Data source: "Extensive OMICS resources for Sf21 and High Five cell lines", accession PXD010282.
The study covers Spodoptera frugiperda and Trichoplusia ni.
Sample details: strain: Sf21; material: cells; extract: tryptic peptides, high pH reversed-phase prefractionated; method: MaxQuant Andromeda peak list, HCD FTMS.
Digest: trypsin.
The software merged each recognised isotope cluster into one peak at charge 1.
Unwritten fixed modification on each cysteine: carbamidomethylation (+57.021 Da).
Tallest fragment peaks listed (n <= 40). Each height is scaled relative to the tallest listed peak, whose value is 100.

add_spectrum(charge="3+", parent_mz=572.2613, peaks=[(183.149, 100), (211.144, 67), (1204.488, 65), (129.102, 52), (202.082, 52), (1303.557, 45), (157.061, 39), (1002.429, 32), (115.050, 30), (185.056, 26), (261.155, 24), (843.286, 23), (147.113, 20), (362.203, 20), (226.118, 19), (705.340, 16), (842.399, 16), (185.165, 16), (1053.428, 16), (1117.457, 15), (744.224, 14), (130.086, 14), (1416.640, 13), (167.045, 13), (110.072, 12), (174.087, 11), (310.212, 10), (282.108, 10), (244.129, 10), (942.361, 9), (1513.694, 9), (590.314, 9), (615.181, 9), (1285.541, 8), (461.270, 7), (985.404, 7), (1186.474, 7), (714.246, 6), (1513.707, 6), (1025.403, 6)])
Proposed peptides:
#1 SNPLVSDCHDEVTNK, 0.99
Precursor mass error: -0.4 ppm; Explained intensity: 77%; Observed mass: 1713.762 Da
Assigned peaks:
m/z 183.15: internal-PL-CO
m/z 211.14: internal-PL
m/z 1204.49: y10
m/z 129.10: y1-H2O
m/z 202.08: b2
m/z 1303.56: y11
m/z 1002.43: y8
m/z 185.06: b2-NH3
m/z 261.16: y2
m/z 147.11: y1
m/z 362.20: y3
m/z 705.34: y6
m/z 842.40: y7
m/z 1117.46: y9
m/z 130.09: y1-NH3
m/z 1416.64: y12
m/z 110.07: immonium H
m/z 174.09: a2
m/z 310.21: internal-PLV
m/z 282.11: b3-NH3
m/z 244.13: y2-NH3
m/z 1513.69: y13
m/z 590.31: y5
m/z 1285.54: y11-H2O
m/z 461.27: y4
m/z 985.40: y8-NH3
m/z 1186.47: y10-H2O